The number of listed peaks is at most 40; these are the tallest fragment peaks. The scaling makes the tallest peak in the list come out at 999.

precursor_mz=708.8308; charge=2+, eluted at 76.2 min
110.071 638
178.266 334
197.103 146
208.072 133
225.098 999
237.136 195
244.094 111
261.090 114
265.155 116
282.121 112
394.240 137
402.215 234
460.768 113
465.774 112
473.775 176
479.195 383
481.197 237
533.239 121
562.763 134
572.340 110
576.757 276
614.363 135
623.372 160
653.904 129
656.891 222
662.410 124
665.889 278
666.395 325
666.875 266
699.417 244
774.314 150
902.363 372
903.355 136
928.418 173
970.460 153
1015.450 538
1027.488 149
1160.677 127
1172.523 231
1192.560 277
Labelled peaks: b2 at 225.10, immonium H at 110.07, b9 at 1015.45, b8 at 902.36, y10 at 1192.56, b10(2+) at 576.76, y3 at 402.22, HV internal at 237.14, b7 at 774.31, a2 at 197.10, y2 at 265.16, b3 at 282.12
Peptide call: SHGSEEFQIHVF
ID confidence: 0.99
Other candidates: n/a
Mods: none
Molecular formula: C64H89N17O20
Calculated monoisotopic mass: 1415.6470 Da
Precursor error: +0.0 ppm
Cleavages seen: 6 of 11
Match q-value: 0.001
Protein: Rab GTPase-activating protein 1-like (RABGAP1L, Q5R372)
Organism: Homo sapiens
Neutral mass: 1415.647 Da
Order not fixed by the main ion series: S1-H2, S4-F7, V11-F12

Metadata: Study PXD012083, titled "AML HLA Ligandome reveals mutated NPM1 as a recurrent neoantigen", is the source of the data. The sample was taken from Homo sapiens. Sample details: clinical group: acute myeloid leukemia; extract: HLA-bound peptides (immunoprecipitation). Proteolytic digestion was not part of the sample preparation. Fragmentation was done with HCD.